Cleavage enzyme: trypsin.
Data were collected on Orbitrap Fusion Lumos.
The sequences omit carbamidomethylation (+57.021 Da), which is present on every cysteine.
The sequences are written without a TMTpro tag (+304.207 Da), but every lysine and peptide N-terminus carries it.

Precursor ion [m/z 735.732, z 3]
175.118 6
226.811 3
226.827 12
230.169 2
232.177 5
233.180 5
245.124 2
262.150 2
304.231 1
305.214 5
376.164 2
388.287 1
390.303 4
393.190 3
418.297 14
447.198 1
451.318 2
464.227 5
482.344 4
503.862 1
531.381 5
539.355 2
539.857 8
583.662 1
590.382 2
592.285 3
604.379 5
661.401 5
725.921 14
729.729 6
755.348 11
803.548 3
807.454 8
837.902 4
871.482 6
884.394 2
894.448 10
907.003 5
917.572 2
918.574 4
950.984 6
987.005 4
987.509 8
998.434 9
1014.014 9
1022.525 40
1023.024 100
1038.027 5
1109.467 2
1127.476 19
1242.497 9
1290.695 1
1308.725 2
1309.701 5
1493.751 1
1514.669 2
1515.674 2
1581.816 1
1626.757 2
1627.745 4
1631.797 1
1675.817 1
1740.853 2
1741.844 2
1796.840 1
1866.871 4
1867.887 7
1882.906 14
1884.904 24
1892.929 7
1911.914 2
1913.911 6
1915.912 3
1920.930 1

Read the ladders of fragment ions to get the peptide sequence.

The 3+ precursor ion, m/z 735.732, has neutral mass 2204.174 Da.

y series, read from the C-terminus, beginning at water plus a proton (19.018):
y1 175.118: +156.100 = R
y2 262.150: +87.032 = S
y3 393.190: +131.040 = M
y4 464.227: +71.037 = A
y5 592.285: +128.058 = Q
y6 755.348: +163.063 = Y
y7 884.394: +129.046 = E
y8 998.434: +114.040 = N
y9 1127.476: +129.042 = E
y10 1242.497: +115.021 = D
MH+ exceeds the last y ion by 962.68, corresponding to an open gap

b ions in order from the N-terminus, measured from a proton (1.007):
b1 418.297: +417.290 = L/I with the terminal +304.21
b2 531.381: +113.084 = L/I

The complement of y 1242.497 lies 432.31 from b 531.381: K(+304.21)

Calculated mass 2204.176 Da; matched peptide LLKDENEYQAMSR. Telling L from I takes more than these masses.

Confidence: near certain, 99%
Assigned peaks: 175.118 [y1], 262.150 [y2], 393.190 [y3], 464.227 [y4], 592.285 [y5], 755.348 [y6], 884.394 [y7], 998.434 [y8], 1127.476 [y9], 1242.497 [y10], 837.902 [y11++], 894.448 [y12++], 418.297 [b1], 531.381 [b2], 482.344 [b3++], 539.857 [b4++], 604.379 [b5++], 661.401 [b6++], 725.921 [b7++], 807.454 [b8++], 871.482 [b9++], 907.003 [b10++], 245.124 [y2-NH3], 376.164 [y3-NH3], 447.198 [y4-NH3], 1109.467 [y9-H2O], 390.303 [a1], 729.729 [precursor-H2O+++], 305.214 [tag ion]